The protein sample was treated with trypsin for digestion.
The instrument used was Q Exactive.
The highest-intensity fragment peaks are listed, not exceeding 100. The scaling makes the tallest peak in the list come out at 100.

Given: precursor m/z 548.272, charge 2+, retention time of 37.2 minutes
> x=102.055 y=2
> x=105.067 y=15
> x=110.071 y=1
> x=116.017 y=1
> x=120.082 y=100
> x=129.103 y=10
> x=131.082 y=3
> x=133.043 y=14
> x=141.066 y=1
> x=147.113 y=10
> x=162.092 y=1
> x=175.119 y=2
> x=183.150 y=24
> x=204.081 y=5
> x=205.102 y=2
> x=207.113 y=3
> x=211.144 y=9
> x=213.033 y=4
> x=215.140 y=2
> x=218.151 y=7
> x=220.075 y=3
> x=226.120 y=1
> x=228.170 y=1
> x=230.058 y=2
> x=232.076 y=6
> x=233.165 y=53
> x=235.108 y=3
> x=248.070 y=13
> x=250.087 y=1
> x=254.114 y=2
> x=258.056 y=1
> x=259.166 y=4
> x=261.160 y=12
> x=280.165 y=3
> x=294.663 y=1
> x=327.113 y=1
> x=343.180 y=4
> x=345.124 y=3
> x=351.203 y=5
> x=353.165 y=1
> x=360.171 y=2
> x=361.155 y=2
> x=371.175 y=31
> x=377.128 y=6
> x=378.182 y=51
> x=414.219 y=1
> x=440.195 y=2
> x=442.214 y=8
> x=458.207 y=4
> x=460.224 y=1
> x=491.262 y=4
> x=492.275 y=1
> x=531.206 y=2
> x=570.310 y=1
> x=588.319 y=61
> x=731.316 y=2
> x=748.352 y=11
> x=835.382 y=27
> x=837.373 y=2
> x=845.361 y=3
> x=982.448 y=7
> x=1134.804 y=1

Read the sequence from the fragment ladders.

The neutral mass of the precursor (m/z 548.272, 2+) is 1094.529 Da.

y ladder (C-terminus first), start = water + proton (19.018):
y1 147.113: +128.095 = K
y2 218.151: +71.038 = A
y3 378.182: +160.031 = C(+57.02)
y4 491.262: +113.080 = L/I
y5 588.319: +97.057 = P
y6 748.352: +160.033 = C(+57.02)
y7 835.382: +87.030 = S
y8 982.448: +147.066 = F
Step from the last y ion to MH+: 113.09 = L/I

The match is IFSC[Carbamidomethyl]PIC[Carbamidomethyl]AK (calculated mass 1094.525 Da). These steps cannot tell L from I.

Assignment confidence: 99%
Interpreted peaks: [(120.082, "immonium F"), (588.319, "y(5)"), (233.165, "a(2)"), (378.182, "y(3)"), (371.175, "int. C[Carbamidomethyl]PI"), (835.382, "y(7)"), (183.150, "int. PI-CO"), (133.043, "immonium C(cam)"), (248.070, "int. SC[Carbamidomethyl]"), (261.160, "b(2)"), (748.352, "y(6)"), (129.103, "y(1)-H2O"), (147.113, "y(1)"), (211.144, "int. PI"), (442.214, "int. PIC[Carbamidomethyl]A"), (218.151, "y(2)"), (982.448, "y(8)"), (232.076, "int. C[Carbamidomethyl]A"), (204.081, "int. C[Carbamidomethyl]A-CO"), (491.262, "y(4)"), (458.207, "int. SC[Carbamidomethyl]PI"), (220.075, "int. SC[Carbamidomethyl]-CO"), (345.124, "int. SC[Carbamidomethyl]P"), (235.108, "int. FS"), (207.113, "int. FS-CO"), (230.058, "int. SC[Carbamidomethyl]-H2O"), (361.155, "y(3)-NH3"), (360.171, "y(3)-H2O"), (531.206, "int. C[Carbamidomethyl]PIC[Carbamidomethyl]"), (294.663, "y(5)^2"), (327.113, "int. SC[Carbamidomethyl]P-H2O")]